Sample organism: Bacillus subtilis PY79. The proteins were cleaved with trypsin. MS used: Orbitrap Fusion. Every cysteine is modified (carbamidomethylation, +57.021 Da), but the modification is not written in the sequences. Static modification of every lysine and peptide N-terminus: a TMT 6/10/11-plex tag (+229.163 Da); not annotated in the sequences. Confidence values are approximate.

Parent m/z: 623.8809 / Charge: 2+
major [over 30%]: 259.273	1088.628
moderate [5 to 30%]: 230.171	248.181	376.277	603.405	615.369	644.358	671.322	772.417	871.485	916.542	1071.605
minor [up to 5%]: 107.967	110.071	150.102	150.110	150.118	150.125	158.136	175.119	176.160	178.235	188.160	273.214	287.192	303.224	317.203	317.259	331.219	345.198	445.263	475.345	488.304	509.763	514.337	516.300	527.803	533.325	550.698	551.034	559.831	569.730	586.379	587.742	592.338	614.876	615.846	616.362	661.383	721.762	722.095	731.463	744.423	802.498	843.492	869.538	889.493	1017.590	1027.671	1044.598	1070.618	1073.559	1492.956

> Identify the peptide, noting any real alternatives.
TNAQQVK (confidence 99%)

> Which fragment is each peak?
376.28	y1
475.35	y2
603.41	y3
731.46	y4
802.50	y5
916.54	y6
331.22	b1
445.26	b2
516.30	b3
644.36	b4
772.42	b5
871.49	b6
586.38	y3-NH3
303.22	a1
488.30	a3
616.36	a4
744.42	a5
843.49	a6
614.88	parent-H2O 2+
615.37	parent-NH3 2+
230.17	whole tag

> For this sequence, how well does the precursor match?
Calculated m/z 623.8796 implies an error of +2.1 ppm.